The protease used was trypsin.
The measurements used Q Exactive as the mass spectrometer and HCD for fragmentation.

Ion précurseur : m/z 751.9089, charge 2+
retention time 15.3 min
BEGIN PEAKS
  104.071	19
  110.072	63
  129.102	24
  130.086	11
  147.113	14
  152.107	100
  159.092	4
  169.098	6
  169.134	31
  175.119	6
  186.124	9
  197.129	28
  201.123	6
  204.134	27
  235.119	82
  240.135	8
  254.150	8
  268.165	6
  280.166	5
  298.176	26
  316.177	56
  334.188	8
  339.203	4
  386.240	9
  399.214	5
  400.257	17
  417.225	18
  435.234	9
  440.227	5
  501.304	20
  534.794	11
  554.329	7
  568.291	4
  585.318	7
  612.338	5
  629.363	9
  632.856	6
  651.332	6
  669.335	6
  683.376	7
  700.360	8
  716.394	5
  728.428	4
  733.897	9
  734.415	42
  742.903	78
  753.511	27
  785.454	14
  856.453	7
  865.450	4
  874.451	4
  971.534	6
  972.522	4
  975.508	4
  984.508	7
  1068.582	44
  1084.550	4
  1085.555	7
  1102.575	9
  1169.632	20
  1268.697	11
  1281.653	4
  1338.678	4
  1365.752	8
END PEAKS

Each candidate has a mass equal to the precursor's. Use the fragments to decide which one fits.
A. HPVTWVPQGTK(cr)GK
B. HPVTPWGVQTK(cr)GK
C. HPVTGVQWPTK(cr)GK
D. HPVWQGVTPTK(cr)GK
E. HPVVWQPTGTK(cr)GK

B
b and y ions that find a matching peak: 14 for A, 19 for B, 14 for C, 11 for D and 11 for E.

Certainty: 0.99
Peak annotations: 110.072 is imm(H), 129.102 is y1-H2O+, 130.086 is y1-NH3+, 147.113 is y1+, 159.092 is imm(W), 169.134 is PV-CO internal, 186.124 is y2-H2O+, 197.129 is PV internal, 201.123 is VT internal, 204.134 is y2+, 235.119 is b2+, 254.150 is K(cr)G internal, 280.166 is TK(cr)-H2O internal, 298.176 is TK(cr) internal, 316.177 is b3-H2O+, 334.188 is b3+, 400.257 is y3+, 417.225 is b4-H2O+, 435.234 is b4+, 440.227 is PWGV internal, 501.304 is y4+, 534.794 is y9++, 568.291 is PWGVQ internal, 585.318 is y10++, 612.338 is y5-NH3+, 629.363 is y5+, 669.335 is PWGVQT internal, 683.376 is y12++, 700.360 is b6-H2O+, 728.428 is y6+, 742.903 is precursor-H2O++, 785.454 is y7+, 856.453 is b8-H2O+, 874.451 is b8+, 971.534 is y8+, 984.508 is b9-H2O+, 1068.582 is y9+, 1085.555 is b10-H2O+, 1169.632 is y10+, 1268.697 is y11+, 1338.678 is b12-H2O+, 1365.752 is y12+